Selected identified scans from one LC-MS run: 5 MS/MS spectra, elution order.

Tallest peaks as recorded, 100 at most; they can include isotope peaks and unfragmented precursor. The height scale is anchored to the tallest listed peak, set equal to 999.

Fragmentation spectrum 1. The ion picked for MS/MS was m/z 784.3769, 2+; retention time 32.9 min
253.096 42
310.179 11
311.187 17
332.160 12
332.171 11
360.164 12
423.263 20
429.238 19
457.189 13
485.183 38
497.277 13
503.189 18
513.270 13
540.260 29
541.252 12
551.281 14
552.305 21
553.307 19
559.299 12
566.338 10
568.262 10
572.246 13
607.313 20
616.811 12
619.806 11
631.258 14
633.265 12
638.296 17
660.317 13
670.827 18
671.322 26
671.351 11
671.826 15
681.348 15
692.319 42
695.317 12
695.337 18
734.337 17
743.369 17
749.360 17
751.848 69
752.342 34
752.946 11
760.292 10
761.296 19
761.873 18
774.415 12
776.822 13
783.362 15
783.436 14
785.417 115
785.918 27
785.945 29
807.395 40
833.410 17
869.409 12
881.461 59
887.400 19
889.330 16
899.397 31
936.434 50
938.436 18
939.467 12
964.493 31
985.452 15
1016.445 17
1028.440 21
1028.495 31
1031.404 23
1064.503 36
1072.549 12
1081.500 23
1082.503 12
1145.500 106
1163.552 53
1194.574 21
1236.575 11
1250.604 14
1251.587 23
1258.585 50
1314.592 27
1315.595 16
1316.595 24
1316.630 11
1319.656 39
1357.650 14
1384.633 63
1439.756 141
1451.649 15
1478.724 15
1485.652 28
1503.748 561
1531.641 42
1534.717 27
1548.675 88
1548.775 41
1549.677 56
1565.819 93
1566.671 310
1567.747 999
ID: AIM[+15.9949]AHM[+15.9949]TVEEIYK
Posterior probability: 90%
Fragment ions: 310.179 = y2 | 332.160 = b3 | 423.263 = y3 | 540.260 = b5 | 552.305 = y4 | 660.317 = y11-CH4SO^2 | 681.348 = y5 | 692.319 = y11^2 | 869.409 = b8-H2O | 881.461 = y7 | 887.400 = b8 | 964.493 = y8-CH4SO | 1016.445 = b9 | 1028.495 = y8 | 1081.500 = b10-CH4SO | 1082.503 = b10-CH4SO iso1 | 1145.500 = b10 | 1236.575 = y10 | 1258.585 = b11 | 1357.650 = b12-CH4SO | 1478.724 = y12-H2O | 1567.747 = prec

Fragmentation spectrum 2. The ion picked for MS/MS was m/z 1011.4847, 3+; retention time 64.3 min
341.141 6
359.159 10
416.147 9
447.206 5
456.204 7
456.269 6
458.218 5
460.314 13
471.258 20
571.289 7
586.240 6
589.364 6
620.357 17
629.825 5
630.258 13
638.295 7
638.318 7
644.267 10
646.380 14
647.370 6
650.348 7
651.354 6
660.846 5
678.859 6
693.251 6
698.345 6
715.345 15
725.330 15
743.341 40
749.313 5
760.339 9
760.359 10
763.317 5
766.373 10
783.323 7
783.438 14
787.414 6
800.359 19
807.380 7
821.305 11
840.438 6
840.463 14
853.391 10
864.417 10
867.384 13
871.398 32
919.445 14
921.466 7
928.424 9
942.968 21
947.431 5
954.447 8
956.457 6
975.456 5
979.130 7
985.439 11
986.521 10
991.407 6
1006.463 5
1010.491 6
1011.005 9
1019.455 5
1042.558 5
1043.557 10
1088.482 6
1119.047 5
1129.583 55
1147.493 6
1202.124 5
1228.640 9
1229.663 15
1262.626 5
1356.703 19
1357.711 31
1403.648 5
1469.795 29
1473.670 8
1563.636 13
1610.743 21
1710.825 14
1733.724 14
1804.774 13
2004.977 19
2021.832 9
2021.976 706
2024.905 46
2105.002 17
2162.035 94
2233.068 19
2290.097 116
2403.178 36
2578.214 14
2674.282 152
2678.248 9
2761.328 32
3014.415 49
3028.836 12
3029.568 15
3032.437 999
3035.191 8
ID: VGDSPC[+71.0371]LGAGGYADNDIGAVSTTGHGESILK
Posterior probability: 99%
Fragment ions: 341.141 = b4-H2O | 359.159 = b4 | 456.204 = b5 | 460.314 = y4 | 471.258 = y9^2 | 589.364 = y5 | 630.258 = b6 | 646.380 = y6 | 650.348 = y13^2 | 678.859 = y14^2 | 715.345 = a7 | 725.330 = b7-H2O | 743.341 = b7 | 783.438 = y7 | 800.359 = b8 | 840.463 = y8 | 853.391 = b9-H2O | 871.398 = b9 | 928.424 = b10 | 942.968 = y19^2 | 985.439 = b11 | 1042.558 = y10 | 1129.583 = y11 | 1228.640 = y12 | 1356.703 = y14 | 1357.711 = y14 iso1 | 1469.795 = y15 | 1563.636 = b16 | 1733.724 = b18 | 1804.774 = b19 | 2105.002 = y21 | 2162.035 = y22 | 2233.068 = y23 | 2290.097 = y24 | 2403.178 = y25 | 2674.282 = y27 | 2761.328 = y28 | 3032.437 = prec

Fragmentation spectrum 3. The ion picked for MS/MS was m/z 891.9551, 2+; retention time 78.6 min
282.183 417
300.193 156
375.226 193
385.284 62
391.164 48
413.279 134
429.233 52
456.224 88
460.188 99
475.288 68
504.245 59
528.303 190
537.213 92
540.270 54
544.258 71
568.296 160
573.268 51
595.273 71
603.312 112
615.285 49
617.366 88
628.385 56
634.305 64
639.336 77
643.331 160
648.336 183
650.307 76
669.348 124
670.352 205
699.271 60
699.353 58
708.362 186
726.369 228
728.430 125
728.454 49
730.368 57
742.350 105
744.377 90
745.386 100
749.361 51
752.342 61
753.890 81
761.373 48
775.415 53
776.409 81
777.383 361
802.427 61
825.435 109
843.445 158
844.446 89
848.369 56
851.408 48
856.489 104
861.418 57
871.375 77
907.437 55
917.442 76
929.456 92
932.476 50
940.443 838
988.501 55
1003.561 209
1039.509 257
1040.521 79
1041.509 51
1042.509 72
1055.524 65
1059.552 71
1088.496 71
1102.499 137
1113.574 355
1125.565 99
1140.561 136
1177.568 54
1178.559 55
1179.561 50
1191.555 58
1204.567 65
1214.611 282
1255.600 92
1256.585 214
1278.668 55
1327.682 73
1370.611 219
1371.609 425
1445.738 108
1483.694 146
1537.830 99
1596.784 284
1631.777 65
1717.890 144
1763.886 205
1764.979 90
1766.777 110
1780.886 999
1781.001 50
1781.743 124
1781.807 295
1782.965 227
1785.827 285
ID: VSLLDDTVYEC[+71.0371]VVEK
Posterior probability: 99%
Fragment ions: 282.183 = b3-H2O | 300.193 = b3 | 375.226 = y3 | 385.284 = a4 | 413.279 = b4 | 429.233 = SLLD internal | 528.303 = b5 | 643.331 = b6 | 648.336 = y5 | 726.369 = b7-H2O | 742.350 = y12^2 | 744.377 = b7 | 777.383 = y6 | 825.435 = b8-H2O | 843.445 = b8 | 844.446 = b8 iso1 | 940.443 = y7 | 988.501 = b9-H2O | 1039.509 = y8 | 1040.521 = y8 iso1 | 1140.561 = y9 | 1255.600 = y10 | 1370.611 = y11 | 1483.694 = y12 | 1596.784 = y13

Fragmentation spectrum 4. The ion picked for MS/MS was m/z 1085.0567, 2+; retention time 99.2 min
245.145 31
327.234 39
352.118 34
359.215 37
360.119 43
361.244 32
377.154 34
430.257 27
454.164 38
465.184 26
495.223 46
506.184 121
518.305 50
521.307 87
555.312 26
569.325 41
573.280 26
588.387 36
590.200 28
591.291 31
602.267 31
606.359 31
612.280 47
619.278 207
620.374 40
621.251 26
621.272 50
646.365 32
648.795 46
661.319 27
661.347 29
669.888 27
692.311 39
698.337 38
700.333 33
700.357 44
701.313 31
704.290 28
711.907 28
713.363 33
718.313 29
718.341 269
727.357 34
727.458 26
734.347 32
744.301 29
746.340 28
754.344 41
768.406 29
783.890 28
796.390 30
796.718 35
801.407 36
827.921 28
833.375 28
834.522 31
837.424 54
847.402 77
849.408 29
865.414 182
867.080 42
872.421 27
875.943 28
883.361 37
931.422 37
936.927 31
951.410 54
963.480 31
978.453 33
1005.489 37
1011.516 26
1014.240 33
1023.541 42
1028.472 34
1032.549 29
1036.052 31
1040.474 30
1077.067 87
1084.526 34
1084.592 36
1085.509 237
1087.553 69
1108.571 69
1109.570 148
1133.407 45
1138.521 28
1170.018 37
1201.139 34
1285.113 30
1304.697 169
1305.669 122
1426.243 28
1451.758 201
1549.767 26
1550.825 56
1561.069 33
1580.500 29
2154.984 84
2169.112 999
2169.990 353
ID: TM[+15.9949]EQIVFPVPSIC[+71.0371]EFLTK
Posterior probability: 90%
Fragment ions: 360.119 = b3-H2O | 361.244 = y3 | 506.184 = b4 | 619.278 = b5 | 700.333 = b6-H2O | 701.313 = b6-NH3 | 718.341 = b6 | 801.407 = b7-CH4SO | 847.402 = b7-H2O | 865.414 = b7 | 1011.516 = y8 | 1108.571 = y9 | 1304.697 = y11 | 1451.758 = y12 | 1550.825 = y13

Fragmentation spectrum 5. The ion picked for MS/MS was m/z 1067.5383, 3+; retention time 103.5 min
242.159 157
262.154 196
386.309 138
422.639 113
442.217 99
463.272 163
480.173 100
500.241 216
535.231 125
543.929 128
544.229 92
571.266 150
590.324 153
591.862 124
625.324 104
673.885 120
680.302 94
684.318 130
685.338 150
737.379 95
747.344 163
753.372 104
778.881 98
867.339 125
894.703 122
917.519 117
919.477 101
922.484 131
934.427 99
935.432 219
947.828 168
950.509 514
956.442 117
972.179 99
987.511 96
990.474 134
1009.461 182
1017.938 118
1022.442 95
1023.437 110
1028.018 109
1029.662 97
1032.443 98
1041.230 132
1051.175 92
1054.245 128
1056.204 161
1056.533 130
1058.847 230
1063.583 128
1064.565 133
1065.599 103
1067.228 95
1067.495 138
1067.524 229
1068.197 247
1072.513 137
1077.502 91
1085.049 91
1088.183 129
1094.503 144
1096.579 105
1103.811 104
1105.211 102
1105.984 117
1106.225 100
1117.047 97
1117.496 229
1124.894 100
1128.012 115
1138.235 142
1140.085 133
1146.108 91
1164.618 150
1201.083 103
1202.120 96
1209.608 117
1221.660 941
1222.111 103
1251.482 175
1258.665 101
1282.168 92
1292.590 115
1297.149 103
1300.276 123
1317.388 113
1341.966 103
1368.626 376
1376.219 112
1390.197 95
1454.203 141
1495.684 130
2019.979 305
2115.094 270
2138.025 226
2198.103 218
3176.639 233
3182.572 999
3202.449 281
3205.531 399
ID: TGTFC[+71.0371]SLDIC[+71.0371]LAQLEELGTLNVFQTVSR
Posterior probability: 90%
Fragment ions: 262.154 = y2 | 590.324 = y5 | 950.509 = y8 | 1009.461 = b9 | 1063.583 = y9 | 1096.579 = y19^2 | 1164.618 = y10 | 1202.120 = y21-NH3^2 | 1221.660 = y11 | 1258.665 = y22-NH3^2 | 1495.684 = b13 | 2019.979 = b18-NH3 | 2138.025 = b19

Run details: The sample under study is from Homo sapiens. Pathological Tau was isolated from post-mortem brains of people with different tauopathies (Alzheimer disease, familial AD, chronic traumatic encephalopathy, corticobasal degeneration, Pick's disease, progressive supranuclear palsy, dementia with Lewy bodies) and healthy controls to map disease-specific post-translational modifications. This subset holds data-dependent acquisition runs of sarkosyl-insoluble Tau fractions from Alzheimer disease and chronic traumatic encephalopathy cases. The sample: material: cerebral cortex; clinical group: chronic traumatic encephalopathy; extract: sarkosyl-insoluble fraction. Digested with trypsin. Recorded on timsTOF Pro.